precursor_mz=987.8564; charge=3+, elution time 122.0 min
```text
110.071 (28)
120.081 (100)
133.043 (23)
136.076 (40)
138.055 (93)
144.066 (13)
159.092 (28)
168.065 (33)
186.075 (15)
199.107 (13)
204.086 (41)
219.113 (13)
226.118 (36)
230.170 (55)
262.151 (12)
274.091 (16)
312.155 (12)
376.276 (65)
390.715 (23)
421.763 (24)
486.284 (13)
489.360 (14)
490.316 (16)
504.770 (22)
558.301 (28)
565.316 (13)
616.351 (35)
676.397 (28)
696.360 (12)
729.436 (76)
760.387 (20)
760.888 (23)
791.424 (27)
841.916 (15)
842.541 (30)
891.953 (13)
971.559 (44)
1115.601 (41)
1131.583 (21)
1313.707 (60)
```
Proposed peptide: [TMT6plex]-GDTLLLEC[Carbamidomethyl]FAEGLPTPQVDWNK[TMT6plex]
Confidence: highly likely, 90%
Modifications: a TMT 6/10/11-plex tag on the N-terminus, carbamidomethylation on C8 and a TMT 6/10/11-plex tag on K22; Error: +3.9 ppm; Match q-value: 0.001
Peak assignments:
```text
110.071 (28) "unassigned"
120.081 (100) "imm(F)"
133.043 (23) "imm(C(cam))"
136.076 (40) "unassigned"
138.055 (93) "unassigned"
144.066 (13) "unassigned"
159.092 (28) "imm(W)"
168.065 (33) "unassigned"
186.075 (15) "unassigned"
199.107 (13) "int PT"
204.086 (41) "unassigned"
219.113 (13) "int FA"
226.118 (36) "int PQ"
230.170 (55) "intact tag"
262.151 (12) "unassigned"
274.091 (16) "unassigned"
312.155 (12) "unassigned"
376.276 (65) "y1+"
390.715 (23) "unassigned"
421.763 (24) "unassigned"
486.284 (13) "unassigned"
489.360 (14) "unassigned"
490.316 (16) "y2+"
504.770 (22) "unassigned"
558.301 (28) "y7++"
565.316 (13) "unassigned"
616.351 (35) "b4+"
676.397 (28) "y3+"
696.360 (12) "unassigned"
729.436 (76) "b5+"
760.387 (20) "unassigned"
760.888 (23) "unassigned"
791.424 (27) "y4+"
841.916 (15) "unassigned"
842.541 (30) "unassigned"
891.953 (13) "unassigned"
971.559 (44) "b7+"
1115.601 (41) "y7+"
1131.583 (21) "b8+"
1313.707 (60) "y9+"
```

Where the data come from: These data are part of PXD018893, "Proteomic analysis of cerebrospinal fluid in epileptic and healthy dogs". Taxon: Canis lupus familiaris. Cerebrospinal fluid proteomes of healthy dogs, dogs with idiopathic epilepsy with or without antiepileptic medication, and dogs with seizures due to structural brain abnormalities were compared. Individual samples were TMT-labelled and multiplexed with a pooled internal standard. The sample: material: cerebrospinal fluid. The protein sample was treated with trypsin for digestion. MS used: Q Exactive Plus.